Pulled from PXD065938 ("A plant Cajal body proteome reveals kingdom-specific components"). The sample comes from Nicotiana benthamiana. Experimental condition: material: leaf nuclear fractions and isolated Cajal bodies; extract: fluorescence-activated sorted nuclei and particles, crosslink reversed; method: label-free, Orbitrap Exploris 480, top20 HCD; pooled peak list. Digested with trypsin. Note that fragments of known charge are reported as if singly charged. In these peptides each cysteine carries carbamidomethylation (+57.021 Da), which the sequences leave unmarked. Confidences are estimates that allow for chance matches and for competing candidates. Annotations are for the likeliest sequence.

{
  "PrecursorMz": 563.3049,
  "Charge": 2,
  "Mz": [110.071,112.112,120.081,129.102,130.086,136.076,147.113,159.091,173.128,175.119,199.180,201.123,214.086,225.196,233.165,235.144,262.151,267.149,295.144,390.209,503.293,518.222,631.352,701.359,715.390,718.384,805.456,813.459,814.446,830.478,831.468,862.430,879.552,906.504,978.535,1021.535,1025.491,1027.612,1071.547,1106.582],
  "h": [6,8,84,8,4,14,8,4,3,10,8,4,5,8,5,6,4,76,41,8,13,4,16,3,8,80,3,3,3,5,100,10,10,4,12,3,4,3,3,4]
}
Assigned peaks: y1 = 175.119 | y2 = 262.151 | y3 = 390.209 | y4 = 503.293 | y5 = 631.352 | y6 = 718.384 | y7 = 831.468 | y8 = 978.535 | b2 = 295.144 | y6-NH3 = 701.359 | y7-H2O = 813.459 | y7-NH3 = 814.446 | a2 = 267.149 | int. LS-CO = 173.128 | int. LS = 201.123 | immonium F = 120.081
Best hit: FFLSQLQSR
Match confidence: firm
Next best: none close
Formula: C52H80N14O14 | Monoisotopic mass: 1124.5978 Da | Precursor error: -2.3 ppm | Intensity explained: 76% | Precursor neutral mass: 1124.595 Da | Residues whose order the peaks leave open: none